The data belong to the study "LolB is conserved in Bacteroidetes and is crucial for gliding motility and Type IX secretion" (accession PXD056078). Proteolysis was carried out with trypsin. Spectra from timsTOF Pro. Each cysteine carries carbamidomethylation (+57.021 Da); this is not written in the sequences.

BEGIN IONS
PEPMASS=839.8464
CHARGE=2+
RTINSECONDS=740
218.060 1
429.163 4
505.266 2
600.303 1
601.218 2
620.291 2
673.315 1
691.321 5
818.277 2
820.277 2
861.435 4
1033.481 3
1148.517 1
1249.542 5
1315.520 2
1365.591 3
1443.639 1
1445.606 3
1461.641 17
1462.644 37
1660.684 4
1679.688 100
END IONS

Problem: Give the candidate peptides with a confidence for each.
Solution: GCPDTDGDGIADKDDK (99%)

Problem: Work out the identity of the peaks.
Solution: 505.266: y(4) | 620.291: y(5) | 691.321: y(6) | 861.435: y(8) | 1033.481: y(10) | 1148.517: y(11) | 1249.542: y(12) | 1461.641: y(14) | 218.060: b(2) | 818.277: b(8) | 673.315: y(6)-18 | 1443.639: y(14)-18 | 429.163: internal PDTD

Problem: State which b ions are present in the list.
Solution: b2 and b8.

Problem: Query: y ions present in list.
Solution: y4, y5, y6, y8, y10, y11, y12 and y14.

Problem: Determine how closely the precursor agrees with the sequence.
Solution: Against the calculated m/z of 839.8467, the error is -0.3 ppm.

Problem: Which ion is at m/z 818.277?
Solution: The ion at m/z 818.277 is b(8), corresponding to the first 8 residues (GCPDTDGD), charge 1+.